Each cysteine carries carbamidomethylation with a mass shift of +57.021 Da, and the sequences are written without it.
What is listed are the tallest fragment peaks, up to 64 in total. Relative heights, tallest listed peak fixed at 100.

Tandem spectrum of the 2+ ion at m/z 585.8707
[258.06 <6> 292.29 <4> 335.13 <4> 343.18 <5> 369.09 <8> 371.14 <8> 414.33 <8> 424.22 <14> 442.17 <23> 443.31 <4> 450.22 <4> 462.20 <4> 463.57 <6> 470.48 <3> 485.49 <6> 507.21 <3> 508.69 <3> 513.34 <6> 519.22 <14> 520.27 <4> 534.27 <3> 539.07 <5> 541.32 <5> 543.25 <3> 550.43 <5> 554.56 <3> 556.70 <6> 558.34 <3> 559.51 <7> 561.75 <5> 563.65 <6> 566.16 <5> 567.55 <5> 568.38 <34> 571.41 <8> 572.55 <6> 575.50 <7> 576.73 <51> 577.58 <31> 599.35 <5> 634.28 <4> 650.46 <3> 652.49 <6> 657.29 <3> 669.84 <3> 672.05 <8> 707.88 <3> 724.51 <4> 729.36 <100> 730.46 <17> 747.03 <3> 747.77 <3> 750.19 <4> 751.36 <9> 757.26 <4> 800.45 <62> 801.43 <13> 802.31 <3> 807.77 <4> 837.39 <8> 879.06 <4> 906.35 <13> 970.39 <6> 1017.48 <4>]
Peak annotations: 519.22 y4, 729.36 y6, 800.45 y7, 258.06 b3, 371.14 b4, 442.17 b5, 424.22 b5-H2O, 634.28 b7-H2O, 343.18 a4, 576.73 precursor-H2O 2+, 443.31 b5 isotope, 520.27 y4 isotope, 730.46 y6 isotope, 801.43 y7 isotope
Best candidate: SLGIAPLPLQR[Label:13C(6)]
Probability: 99%
Alternative assignments: none
Modifications: a heavy SILAC label on R11; Error: +3.5 ppm; Share of listed intensity explained: 51%; Bond coverage: 4 of 10; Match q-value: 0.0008; Taxon: Mus musculus; Residues whose order the peaks leave open: S1-G3, P6-L7, P8-R11

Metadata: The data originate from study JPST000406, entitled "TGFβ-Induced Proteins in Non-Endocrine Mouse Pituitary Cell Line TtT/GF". The sample originates from Mus musculus. Experimental condition: strain: TtT/GF; material: cultured cells; silac mix: vehicle (light) and SB431542 TGFβ receptor I inhibitor (heavy); fraction: fraction 21. The enzyme used for digestion was trypsin. The instrument was LTQ Orbitrap. Expect fragment mass errors of up to 0.5 m/z.